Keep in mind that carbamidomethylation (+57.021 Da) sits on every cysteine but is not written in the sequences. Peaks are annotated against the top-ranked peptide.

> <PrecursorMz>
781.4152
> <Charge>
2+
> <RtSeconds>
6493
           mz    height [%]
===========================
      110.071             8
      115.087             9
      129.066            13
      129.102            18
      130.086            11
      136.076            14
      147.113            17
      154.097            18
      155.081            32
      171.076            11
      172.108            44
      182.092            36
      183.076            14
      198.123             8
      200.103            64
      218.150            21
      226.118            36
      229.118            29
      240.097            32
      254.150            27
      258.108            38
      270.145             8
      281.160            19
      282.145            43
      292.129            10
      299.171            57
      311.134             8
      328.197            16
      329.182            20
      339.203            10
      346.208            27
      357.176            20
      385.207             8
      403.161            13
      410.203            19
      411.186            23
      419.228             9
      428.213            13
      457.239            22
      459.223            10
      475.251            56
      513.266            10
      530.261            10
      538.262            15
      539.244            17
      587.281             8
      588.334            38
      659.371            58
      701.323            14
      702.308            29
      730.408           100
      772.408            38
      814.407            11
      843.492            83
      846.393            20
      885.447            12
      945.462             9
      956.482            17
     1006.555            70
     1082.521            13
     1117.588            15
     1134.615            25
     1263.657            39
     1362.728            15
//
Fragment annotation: 730.408 = y7, 843.492 = y8, 1006.555 = y9, 200.103 = b2, 659.371 = y6, 299.171 = b3, 475.251 = y4, 172.108 = a2, 282.145 = b3-NH3, 1263.657 = y11, 772.408 = prec-H2O²⁺, 258.108 = int(EQ), 588.334 = y5, 182.092 = b2-H2O, 240.097 = int(EQ-H2O), 702.308 = b6-NH3, 229.118 = int(VE), 346.208 = y3, 1134.615 = y10, 411.186 = b4-NH3, 457.239 = y4-H2O, 218.150 = y2, 357.176 = int(VEQ), 329.182 = y3-NH3, 281.160 = b3-H2O, 410.203 = b4-H2O, 129.102 = y1-H2O, 147.113 = y1, 539.244 = b5-NH3, 956.482 = b9-H2O, 328.197 = y3-H2O, 1362.728 = y12, 1117.588 = y10-NH3, 538.262 = b5-H2O, 136.076 = imm(Y), 183.076 = b2-NH3, 701.323 = b6-H2O, 428.213 = b4, 885.447 = b8-H2O, 814.407 = b7-H2O, 130.086 = y1-NH3, 292.129 = int(QY), 419.228 = int(YLAA), 385.207 = int(AAIE)
Call: QAVEQYLAAIEQAK
Match confidence: 0.99
Mods: none
Matched intensity: 82%
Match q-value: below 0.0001
Taxon: Dicentrarchus labrax
Observed mass: 1560.816 Da
Order not shown by the fragments: Q1-A2

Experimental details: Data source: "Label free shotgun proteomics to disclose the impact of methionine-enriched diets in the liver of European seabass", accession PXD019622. The sample originates from Dicentrarchus labrax. Recorded for this sample: material: liver; time: 85 days of feeding. Digestion protease: trypsin. Spectrometer: Q Exactive.